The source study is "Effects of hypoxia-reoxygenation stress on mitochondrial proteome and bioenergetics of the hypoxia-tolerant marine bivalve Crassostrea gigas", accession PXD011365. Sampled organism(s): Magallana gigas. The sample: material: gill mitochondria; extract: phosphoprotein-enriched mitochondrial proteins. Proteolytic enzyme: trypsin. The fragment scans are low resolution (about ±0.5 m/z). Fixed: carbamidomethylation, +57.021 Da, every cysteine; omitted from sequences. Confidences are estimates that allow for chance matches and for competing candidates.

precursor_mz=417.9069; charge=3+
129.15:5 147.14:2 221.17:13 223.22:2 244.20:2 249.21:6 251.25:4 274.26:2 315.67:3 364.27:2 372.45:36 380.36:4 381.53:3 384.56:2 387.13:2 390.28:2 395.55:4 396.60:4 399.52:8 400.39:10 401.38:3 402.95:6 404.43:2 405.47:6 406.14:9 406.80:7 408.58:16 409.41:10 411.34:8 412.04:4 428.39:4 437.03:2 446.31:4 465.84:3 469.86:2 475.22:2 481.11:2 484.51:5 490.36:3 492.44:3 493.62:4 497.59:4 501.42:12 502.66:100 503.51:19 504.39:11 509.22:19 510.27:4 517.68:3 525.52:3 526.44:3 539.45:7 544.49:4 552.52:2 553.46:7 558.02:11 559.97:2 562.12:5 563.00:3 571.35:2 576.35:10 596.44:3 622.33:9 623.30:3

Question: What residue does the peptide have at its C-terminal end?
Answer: The residue is lysine (K).

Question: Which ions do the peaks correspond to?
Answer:
372.45	y8 2+ or y11 3+
509.22	b4
501.42	y10 2+
558.02	y11 2+
622.33	b5
510.27	b4 isotope
251.25	b2
623.30	b5 isotope
147.14	y1

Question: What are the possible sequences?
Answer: HIEELKGGGLAK
Conf.: 0.99

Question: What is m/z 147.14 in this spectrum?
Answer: m/z 147.14 is identified as y1, representing the last residue (K), charge 1+.

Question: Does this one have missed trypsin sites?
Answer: Missed cleavage count: 1; located after K6.

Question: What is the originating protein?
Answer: Glycerate kinase (CGI_10012878, K1PYH1), residues 305 to 316 (not unique: other genes encoding it, 2).